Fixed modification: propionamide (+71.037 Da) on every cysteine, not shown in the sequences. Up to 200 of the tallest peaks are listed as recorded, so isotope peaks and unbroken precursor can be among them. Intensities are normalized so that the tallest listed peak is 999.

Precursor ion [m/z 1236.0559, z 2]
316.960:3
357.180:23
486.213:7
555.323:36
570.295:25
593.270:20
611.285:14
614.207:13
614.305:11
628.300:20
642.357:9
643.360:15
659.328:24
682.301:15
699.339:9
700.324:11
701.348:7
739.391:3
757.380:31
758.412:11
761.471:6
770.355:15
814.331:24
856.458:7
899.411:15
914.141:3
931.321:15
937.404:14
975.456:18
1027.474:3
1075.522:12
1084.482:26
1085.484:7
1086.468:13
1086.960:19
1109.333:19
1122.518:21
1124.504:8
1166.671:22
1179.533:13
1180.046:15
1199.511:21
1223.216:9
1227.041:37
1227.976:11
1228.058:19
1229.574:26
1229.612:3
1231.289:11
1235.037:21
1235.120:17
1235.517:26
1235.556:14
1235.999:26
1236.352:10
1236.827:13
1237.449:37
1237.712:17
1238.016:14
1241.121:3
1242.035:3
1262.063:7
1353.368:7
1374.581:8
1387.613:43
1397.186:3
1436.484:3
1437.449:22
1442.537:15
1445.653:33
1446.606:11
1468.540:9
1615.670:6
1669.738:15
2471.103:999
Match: NLEEAAAAEQGGGCDQVDSSPVPR
ID confidence: 90%
Not ruled out: n/a
Modifications: only the fixed ones; Chemical formula: C99H159N31O41S; Explained intensity: 63%; Bonds covered: 13 of 23; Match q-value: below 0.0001; Source protein: Inner nuclear membrane protein Man1 (LEMD3, Q9Y2U8); Residues: 333-356; Protein's organism: Homo sapiens; Precursor neutral mass: 2470.097 Da; Stretches of unproven order: N1-L2, G12-Q16, S20-R24
Identified fragments: 2471.103 (parent), 1387.613 (y13), 1227.041 (parent-18^2+), 555.323 (y5), 757.380 (y7), 1084.482 (b11), 357.180 (b3), 1122.518 (y22^2+), 628.300 (b6), 682.301 (b7-17), 899.411 (b9), 770.355 (b8), 642.357 (y6), 699.339 (b7), 1124.504 (b12-17), 1085.484 (b11 M+1), 486.213 (b4), 856.458 (y8), 1615.670 (b16), 1027.474 (b10)

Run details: The biological material was derived from Homo sapiens. Sample details: material: cerebral cortex; clinical group: chronic traumatic encephalopathy; extract: sarkosyl-insoluble fraction. The protease used was trypsin. The data come from timsTOF Pro.